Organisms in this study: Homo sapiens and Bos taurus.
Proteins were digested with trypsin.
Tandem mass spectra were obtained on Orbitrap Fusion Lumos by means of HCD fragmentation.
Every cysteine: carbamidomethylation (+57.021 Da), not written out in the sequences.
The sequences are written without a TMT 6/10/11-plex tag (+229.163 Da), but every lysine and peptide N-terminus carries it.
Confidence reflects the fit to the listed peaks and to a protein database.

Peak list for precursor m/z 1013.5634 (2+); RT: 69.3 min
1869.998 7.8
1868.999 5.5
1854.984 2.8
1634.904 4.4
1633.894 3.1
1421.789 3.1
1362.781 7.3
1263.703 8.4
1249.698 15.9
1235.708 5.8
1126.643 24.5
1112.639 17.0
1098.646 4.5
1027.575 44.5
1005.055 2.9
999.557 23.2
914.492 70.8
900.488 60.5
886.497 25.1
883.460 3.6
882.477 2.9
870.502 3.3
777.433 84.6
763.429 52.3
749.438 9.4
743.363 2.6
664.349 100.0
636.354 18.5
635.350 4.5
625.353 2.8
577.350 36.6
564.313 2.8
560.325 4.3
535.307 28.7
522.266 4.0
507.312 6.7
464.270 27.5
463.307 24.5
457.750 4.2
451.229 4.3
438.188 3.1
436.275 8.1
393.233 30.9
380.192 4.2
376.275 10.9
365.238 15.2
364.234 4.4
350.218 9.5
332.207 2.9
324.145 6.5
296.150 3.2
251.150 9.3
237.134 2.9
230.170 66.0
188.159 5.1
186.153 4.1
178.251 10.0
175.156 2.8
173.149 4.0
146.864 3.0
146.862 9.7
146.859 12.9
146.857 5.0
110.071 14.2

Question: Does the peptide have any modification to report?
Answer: No, none.

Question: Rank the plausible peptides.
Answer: YAAELHLVHWNSK
Match confidence: 99%

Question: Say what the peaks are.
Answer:
110.07	imm H
230.17	cleaved tag
237.13	int(VH)
251.15	int(LH)
296.15	int(HW-28)
324.15	int(HW)
350.22	int(HLV)
364.23	int(LHL)
365.24	a1
376.28	y1
380.19	int(ELH)
393.23	b1
436.28	a2
438.19	int(HWN)
451.23	int(AELH)
457.75	b6(2+)
463.31	y2
464.27	b2
507.31	a3
535.31	b3
560.33	y3-17
577.35	y3
625.35	y8(2+)
636.35	a4
664.35	b4
749.44	a5
763.43	y4
777.43	b5
882.48	y5-18
883.46	y5-17
886.50	a6
900.49	y5
914.49	b6
999.56	y6
1005.06	parent-17(2+)
1027.58	b7
1098.65	a8
1112.64	y7
1126.64	b8
1235.71	a9
1249.70	y8
1263.70	b9
1362.78	y9
1633.89	y12
1634.90	y12 isotope

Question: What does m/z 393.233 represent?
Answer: Assignment for m/z 393.233: b1, i.e. the first residue (Y), charge 1+.

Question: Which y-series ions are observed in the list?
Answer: y1, y2, y3, y4, y5, y6, y7, y8, y9 and y12.

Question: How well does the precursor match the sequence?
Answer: That is an error of -3.9 ppm, since the calculated m/z is 1013.5674.

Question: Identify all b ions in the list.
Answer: b1, b2, b3, b4, b5, b6, b7, b8 and b9.